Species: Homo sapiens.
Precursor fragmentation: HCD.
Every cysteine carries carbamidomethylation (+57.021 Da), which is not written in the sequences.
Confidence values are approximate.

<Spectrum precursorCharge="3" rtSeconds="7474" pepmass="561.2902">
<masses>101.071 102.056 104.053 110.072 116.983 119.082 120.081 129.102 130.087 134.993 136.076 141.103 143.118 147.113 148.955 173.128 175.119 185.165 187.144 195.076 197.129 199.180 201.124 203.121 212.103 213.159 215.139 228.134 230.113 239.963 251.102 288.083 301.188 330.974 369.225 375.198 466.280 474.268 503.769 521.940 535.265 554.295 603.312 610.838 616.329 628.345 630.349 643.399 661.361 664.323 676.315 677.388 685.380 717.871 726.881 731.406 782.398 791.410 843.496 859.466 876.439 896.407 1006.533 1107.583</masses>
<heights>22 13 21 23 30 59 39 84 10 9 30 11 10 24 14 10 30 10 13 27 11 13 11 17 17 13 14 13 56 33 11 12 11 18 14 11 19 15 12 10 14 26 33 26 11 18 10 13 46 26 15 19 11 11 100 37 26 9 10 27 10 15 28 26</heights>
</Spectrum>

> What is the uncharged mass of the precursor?
Mass (neutral) 1680.849 Da, computed as (m/z − 1.00728) × 3.

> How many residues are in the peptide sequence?
Peptide length = 14 residues.

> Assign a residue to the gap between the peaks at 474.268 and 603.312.
Gap 129.044: glutamate (E), residue mass 129.043.

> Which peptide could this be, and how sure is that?
TQMTLTFQKEVAER, 0.99

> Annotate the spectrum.
y1 = 175.119, y3 = 375.198, y4 = 474.268, y5 = 603.312, y6 = 731.406, y7 = 859.466, y8 = 1006.533, y8++ = 503.769, y9 = 1107.583, y9++ = 554.295, y10++ = 610.838, y11++ = 661.361, y12++ = 726.881, b2 = 230.113, y12-H2O++ = 717.871, y13-NH3++ = 782.398, b2-H2O = 212.103, TL-CO internal = 187.144, TL-H2O internal = 197.129, TL internal = 215.139, immonium Q = 101.071, immonium E = 102.056, immonium M = 104.053, immonium F = 120.081

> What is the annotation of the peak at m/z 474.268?
That peak, m/z 474.268, is y4: the last 4 residues (VAER), charge 1+.

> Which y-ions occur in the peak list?
y1, y3, y4, y5, y6, y7, y8, y9, y10, y11 and y12.